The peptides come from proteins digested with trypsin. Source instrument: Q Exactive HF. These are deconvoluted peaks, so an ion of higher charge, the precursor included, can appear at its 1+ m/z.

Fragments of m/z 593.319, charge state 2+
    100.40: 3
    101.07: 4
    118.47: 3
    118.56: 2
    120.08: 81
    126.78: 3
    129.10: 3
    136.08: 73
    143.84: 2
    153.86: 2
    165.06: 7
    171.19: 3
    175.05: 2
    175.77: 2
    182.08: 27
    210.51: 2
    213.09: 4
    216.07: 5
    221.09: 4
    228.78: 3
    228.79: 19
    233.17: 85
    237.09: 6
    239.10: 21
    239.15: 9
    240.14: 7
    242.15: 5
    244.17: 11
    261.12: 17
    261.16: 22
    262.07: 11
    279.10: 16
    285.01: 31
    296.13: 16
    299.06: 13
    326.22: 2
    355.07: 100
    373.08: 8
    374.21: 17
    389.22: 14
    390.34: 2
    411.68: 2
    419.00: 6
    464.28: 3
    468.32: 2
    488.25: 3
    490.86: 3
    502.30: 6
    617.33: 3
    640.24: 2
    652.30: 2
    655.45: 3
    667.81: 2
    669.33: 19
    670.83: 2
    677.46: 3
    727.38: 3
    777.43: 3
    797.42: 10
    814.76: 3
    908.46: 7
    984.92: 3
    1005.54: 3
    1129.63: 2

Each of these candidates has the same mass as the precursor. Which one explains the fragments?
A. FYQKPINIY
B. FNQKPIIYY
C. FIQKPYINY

Select C (FIQKPYINY).

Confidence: very high
Peak assignments:
y1: 182.08
y2: 296.13
y5: 669.33
y6: 797.42
b2: 261.16
b3: 389.22
b6: 777.43
y2-17: 279.10
y5-17: 652.30
y7-17: 908.46
a2: 233.17
internal IQ: 242.15
internal PY: 261.12
internal PYI: 374.21
internal PYIN: 488.25
internal KPYI: 502.30
immonium Q: 101.07
immonium F: 120.08
immonium Y: 136.08